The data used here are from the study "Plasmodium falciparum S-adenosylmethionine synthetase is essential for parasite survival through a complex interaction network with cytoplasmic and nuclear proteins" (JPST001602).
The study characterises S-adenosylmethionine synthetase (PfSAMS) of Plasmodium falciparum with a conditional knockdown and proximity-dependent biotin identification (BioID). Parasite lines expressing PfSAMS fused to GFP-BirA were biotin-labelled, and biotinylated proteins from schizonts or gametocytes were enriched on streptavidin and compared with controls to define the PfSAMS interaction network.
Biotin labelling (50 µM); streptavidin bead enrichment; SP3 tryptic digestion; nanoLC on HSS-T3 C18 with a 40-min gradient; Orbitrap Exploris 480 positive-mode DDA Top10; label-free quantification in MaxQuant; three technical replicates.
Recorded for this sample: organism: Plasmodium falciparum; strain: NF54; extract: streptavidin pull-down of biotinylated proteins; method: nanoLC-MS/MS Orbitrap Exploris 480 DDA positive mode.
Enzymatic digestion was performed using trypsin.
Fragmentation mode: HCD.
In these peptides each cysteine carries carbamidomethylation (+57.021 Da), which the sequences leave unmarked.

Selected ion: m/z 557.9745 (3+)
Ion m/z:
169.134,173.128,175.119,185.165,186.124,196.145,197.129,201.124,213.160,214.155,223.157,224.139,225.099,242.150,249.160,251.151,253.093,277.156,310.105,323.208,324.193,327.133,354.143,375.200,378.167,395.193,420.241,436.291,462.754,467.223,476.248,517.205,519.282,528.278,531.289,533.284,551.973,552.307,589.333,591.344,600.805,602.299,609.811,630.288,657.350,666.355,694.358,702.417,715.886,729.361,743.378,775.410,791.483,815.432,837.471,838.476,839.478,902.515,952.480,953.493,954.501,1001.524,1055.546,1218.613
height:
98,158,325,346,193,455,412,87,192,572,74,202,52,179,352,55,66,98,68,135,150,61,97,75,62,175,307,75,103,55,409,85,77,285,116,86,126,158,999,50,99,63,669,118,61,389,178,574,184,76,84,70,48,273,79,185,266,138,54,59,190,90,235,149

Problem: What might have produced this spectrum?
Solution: QIVLYTDHIITAER
Estimated confidence: 99%

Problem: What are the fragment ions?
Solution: 589.333 = y5, 609.811 = y10++, 702.417 = y6, 214.155 = a2, 476.248 = y4, 666.355 = y11++, 249.160 = internal LY-CO, 185.165 = internal IV-CO, 175.119 = y1, 420.241 = y7++, 528.278 = y9++, 815.432 = b7-H2O, 839.478 = y7, 1055.546 = y9, 224.139 = b2-H2O, 213.160 = internal IV, 954.501 = y8, 715.886 = y12++, 242.150 = b2, 552.307 = p-H2O+++ isotope, 324.193 = b3-NH3, 1218.613 = y10, 323.208 = b3-H2O, 551.973 = p-H2O+++, 600.805 = y10-H2O++, 277.156 = internal LY, 354.143 = internal TDH, 517.205 = internal YTDH, 436.291 = b4-H2O, 375.200 = y3, 223.157 = internal HI-CO, 253.093 = internal DH, 657.350 = y11-H2O++, 251.151 = internal HI, 467.223 = internal TDHI, 952.480 = b8-H2O, 225.099 = internal DH-CO

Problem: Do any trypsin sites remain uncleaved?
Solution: There are none.

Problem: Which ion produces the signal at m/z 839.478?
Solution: The signal at m/z 839.478 is annotated y7: the last 7 residues (HIITAER), charge 1+.

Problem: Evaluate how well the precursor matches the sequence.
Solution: The calculated m/z equals 557.9737; accordingly, the error equals +1.5 ppm.